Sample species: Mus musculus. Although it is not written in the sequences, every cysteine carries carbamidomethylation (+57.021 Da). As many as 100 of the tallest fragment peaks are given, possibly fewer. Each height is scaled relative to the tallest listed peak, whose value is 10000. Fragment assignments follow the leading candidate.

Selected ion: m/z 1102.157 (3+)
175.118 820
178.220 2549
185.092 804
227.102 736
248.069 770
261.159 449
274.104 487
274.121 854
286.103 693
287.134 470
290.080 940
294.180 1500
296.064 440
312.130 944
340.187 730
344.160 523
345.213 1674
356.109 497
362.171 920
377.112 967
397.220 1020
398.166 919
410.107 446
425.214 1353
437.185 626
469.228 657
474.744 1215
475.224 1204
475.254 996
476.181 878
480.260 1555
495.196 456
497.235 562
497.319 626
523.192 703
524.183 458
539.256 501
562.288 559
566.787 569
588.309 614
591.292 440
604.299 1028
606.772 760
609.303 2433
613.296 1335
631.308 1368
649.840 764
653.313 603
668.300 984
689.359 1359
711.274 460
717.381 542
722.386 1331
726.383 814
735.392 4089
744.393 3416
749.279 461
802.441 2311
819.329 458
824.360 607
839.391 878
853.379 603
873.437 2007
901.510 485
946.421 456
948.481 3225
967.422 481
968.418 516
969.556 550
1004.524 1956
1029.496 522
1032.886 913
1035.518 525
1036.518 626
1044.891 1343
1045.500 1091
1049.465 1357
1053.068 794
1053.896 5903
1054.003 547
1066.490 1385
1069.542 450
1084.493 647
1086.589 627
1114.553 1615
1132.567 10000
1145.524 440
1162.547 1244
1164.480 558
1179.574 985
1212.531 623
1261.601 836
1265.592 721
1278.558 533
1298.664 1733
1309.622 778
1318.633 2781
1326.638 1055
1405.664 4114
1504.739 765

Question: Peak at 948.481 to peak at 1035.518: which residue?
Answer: Observed 87.037, residue mass 87.032, matched to serine (S).

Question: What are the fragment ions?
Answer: 274.104 (int. SGE) | 294.180 (y2) | 296.064 (b2) | 312.130 (b3-H3PO4) | 340.187 (int. PEI) | 377.112 (int. SCE) | 410.107 (b3) | 425.214 (b4-H3PO4) | 469.228 (int. PEIE) | 474.744 (y7^2) | 476.181 (int. SCEV) | 480.260 (y3) | 495.196 (a4) | 523.192 (b4) | 524.183 (int. FSCE) | 539.256 (b5-H3PO4) | 566.787 (y9^2) | 591.292 (y4-H2O) | 609.303 (y4) | 631.308 (y10^2) | 653.313 (int. PSPEIE) | 668.300 (b6-H3PO4) | 722.386 (y5) | 853.379 (b8-H3PO4) | 948.481 (y7) | 967.422 (b9-H3PO4) | 968.418 (b9-H3PO4 13C) | 1035.518 (y8) | 1036.518 (y8 13C) | 1066.490 (b10-H3PO4) | 1114.553 (y9-H2O) | 1132.567 (y9) | 1179.574 (b11-H3PO4) | 1261.601 (y10) | 1318.633 (y11) | 1326.638 (b12-H3PO4) | 1405.664 (y12) | 1504.739 (y13)

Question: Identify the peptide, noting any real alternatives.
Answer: S(+79.97)QNINEGQNVLFSCEVSGEPSPEIEWFK [very high, 99%]